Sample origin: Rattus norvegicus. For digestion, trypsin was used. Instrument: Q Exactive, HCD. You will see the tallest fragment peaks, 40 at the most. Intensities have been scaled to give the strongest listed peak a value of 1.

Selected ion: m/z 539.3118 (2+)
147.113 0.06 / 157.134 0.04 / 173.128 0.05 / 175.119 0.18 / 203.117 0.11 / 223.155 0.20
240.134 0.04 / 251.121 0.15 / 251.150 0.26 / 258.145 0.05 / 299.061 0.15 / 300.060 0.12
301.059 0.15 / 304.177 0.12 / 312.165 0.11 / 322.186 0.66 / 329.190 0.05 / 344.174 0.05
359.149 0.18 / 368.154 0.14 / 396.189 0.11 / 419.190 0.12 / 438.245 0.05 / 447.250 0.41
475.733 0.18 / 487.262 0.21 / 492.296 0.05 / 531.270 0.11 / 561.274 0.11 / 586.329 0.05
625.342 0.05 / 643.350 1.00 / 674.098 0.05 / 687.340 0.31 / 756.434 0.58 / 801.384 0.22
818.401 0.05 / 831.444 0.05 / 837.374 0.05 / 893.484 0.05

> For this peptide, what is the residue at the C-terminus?
R = arginine.

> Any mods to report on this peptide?
No, none to report.

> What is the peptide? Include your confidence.
AIHLGVGTPGR
How sure: very strong

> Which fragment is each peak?
ion	m/z
y7	643.350
b3	322.186
y8	756.434
y9++	447.250
int. IH	251.150
y5	487.262
int. IH-CO	223.155
y1	175.119
b3-H2O	304.177
y3-NH3	312.165
b5	492.296
y6	586.329
y3	329.190
y9	893.484
y9-H2O++	438.245
int. VGT	258.145
y7-H2O	625.342
a2	157.134
int. VGT-H2O	240.134